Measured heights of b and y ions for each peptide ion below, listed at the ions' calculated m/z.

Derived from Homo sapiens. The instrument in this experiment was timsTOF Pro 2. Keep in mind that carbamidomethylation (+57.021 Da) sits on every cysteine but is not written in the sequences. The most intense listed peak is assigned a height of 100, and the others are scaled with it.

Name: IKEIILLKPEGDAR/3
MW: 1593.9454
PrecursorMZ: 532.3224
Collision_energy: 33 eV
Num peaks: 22
242.186 13 b2
274.127 23 y5 2+
322.654 24 y6 2+
371.229 30 b3
386.701 18 y7 2+
418.204 14 y4
443.243 27 y8 2+
484.313 21 b4
499.785 18 y9 2+
547.247 24 y5
556.327 27 y10 2+
597.397 22 b5
612.869 15 y11 2+
644.300 100 y6
677.390 27 y12 2+
710.481 23 b6
741.438 6 y13 2+
772.395 32 y7
823.565 26 b7
885.479 25 y8
998.563 10 y9
1111.647 8 y10

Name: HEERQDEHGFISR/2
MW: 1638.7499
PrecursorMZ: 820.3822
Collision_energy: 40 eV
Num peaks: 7
267.109 100 b2
680.311 33 b5
795.338 60 b6
845.426 85 y7
924.381 52 b7
960.453 64 y8
1265.529 41 b10

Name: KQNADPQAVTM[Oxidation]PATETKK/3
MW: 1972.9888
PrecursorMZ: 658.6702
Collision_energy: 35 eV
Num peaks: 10
387.721 100 y7 2+
511.763 50 y9 2+
527.270 66 b10 2+
606.346 51 y5
774.436 48 y7
782.379 31 b7
853.416 58 b8
952.485 72 b9
1022.519 48 y9
1192.624 25 y11

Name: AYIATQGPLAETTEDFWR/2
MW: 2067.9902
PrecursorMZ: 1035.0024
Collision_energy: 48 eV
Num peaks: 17
348.192 67 b3
419.229 97 b4
508.267 63 y3
520.277 79 b5
623.294 85 y4
648.335 56 b6
705.357 49 b7
915.493 56 b9
954.432 74 y7
986.531 100 b10
1083.474 65 y8
1154.511 34 y9
1216.621 48 b12
1364.648 45 y11
1421.670 70 y12
1549.728 26 y13
1650.776 71 y14

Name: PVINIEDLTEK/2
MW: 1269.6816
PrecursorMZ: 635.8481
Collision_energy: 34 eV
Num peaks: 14
310.213 78 b3
377.203 23 y3
424.255 68 b4
490.287 71 y4
605.314 29 y5
666.382 54 b6
734.357 62 y6
781.409 53 b7
847.441 63 y7
894.493 43 b8
961.484 59 y8
995.541 35 b9
1074.568 100 y9
1173.636 36 y10

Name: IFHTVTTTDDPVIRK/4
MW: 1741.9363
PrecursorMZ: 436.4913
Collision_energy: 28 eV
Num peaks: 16
398.219 21 b3
416.298 38 y3
472.264 41 y8 2+
499.266 37 b4
515.366 37 y4
522.788 57 y9 2+
598.335 51 b5
612.419 100 y5
664.330 32 b12 2+
699.382 50 b6
727.446 58 y6
800.430 41 b7
815.433 6 y14 2+
842.473 38 y7
943.521 32 y8
1044.568 15 y9

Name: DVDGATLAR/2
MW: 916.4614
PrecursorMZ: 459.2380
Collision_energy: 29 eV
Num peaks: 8
246.156 11 y2
330.130 10 b3
359.240 18 y3
387.151 14 b4
460.288 24 y4
531.325 16 y5
588.346 36 y6
703.373 100 y7

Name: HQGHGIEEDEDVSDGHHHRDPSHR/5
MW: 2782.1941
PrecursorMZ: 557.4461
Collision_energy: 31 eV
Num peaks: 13
384.199 93 y6 2+
444.702 9 b8 2+
452.728 100 y7 2+
460.205 38 b4
496.263 48 y4
618.298 95 y10 2+
624.250 78 b11 2+
675.812 92 y11 2+
717.300 71 b13 2+
719.328 54 y12 2+
768.862 90 y13 2+
826.375 65 y14 2+
1003.423 36 b9

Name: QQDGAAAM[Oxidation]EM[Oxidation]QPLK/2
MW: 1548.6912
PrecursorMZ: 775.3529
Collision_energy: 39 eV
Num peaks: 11
372.151 100 b3
429.173 37 b4
632.344 56 y5
642.284 48 b7
761.386 51 y6
908.422 52 y7
918.362 66 b9
979.459 32 y8
1050.496 60 y9
1178.554 32 y11
1293.581 91 y12

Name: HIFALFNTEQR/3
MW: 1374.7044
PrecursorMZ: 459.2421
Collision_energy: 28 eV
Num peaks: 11
251.150 46 b2
303.178 39 y2
398.219 43 b3
432.220 23 y3
469.256 94 b4
533.268 100 y4
582.340 33 b5
647.311 91 y5
729.408 5 b6
794.379 19 y6
1201.600 4 b10